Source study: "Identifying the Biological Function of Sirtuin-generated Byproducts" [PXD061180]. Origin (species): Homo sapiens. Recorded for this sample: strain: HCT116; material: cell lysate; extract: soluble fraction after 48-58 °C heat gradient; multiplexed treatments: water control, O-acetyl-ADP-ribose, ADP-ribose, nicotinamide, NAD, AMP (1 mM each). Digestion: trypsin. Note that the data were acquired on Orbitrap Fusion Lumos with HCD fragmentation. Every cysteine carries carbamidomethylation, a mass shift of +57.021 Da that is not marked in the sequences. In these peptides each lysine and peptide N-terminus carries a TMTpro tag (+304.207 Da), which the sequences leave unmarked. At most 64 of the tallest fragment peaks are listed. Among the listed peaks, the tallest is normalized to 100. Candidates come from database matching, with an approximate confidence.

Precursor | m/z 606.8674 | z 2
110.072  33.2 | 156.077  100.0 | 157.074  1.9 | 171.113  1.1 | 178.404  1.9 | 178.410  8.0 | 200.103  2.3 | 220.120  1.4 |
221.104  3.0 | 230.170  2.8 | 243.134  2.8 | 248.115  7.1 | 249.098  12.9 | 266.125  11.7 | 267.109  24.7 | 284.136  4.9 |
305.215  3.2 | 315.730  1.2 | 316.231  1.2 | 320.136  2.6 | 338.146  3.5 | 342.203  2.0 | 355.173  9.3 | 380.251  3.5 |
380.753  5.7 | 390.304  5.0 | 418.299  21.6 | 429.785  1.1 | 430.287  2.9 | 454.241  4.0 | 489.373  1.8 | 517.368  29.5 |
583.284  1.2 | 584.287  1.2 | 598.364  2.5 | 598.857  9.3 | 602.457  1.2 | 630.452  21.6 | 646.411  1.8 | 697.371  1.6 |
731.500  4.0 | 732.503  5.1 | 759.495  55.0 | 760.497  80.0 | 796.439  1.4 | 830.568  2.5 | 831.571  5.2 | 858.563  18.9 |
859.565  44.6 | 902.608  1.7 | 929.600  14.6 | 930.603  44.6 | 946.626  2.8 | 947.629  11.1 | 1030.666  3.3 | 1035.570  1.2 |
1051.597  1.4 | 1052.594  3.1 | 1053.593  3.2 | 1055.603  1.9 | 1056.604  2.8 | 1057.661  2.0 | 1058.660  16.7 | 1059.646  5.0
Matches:
  LVLEVAQH, 0.99
Modifications: only the fixed ones | Chemical formula: C49[13C]7H94N12[15N]2O15 | Calculated mass: 1211.7199 Da | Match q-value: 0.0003 | Organism: Homo sapiens | Neutral mass: 1211.720 Da | Order not shown by the fragments: none
Assignments: 110.072 [imm H], 156.077 [y1], 171.113 [internal VA], 200.103 [internal AQ], 243.134 [internal LE], 266.125 [y2-H2O], 267.109 [y2-NH3], 284.136 [y2], 305.215 [tag ion], 338.146 [y3-NH3], 342.203 [internal VLE], 355.173 [y3], 390.304 [a1], 418.299 [b1], 454.241 [y4], 489.373 [a2], 517.368 [b2], 583.284 [y5], 602.457 [a3], 630.452 [b3], 731.500 [a4], 759.495 [b4], 830.568 [a5], 858.563 [b5], 929.600 [b6], 1057.661 [b7]